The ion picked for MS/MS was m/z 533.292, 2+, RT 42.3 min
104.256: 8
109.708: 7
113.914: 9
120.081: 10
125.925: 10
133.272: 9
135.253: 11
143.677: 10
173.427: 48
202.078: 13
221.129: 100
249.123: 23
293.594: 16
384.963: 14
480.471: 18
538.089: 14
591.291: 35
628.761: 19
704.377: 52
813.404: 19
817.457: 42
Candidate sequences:
1) TFILEVMGR (90%)
Mods: none
Formula: C48H80N12O13S
Monoisotopic mass: 1064.5689 Da
Bond coverage: 3 of 8
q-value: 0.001
Peak labels: immonium F = 120.081 | a2 = 221.129 | b2 = 249.123 | y5 = 591.291 | y6 = 704.377 | y7 = 817.457

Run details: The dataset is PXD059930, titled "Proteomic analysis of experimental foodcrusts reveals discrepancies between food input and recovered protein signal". Proteolytic enzyme: trypsin. The mass spectrometer used was Orbitrap Fusion, with HCD as the fragmentation method.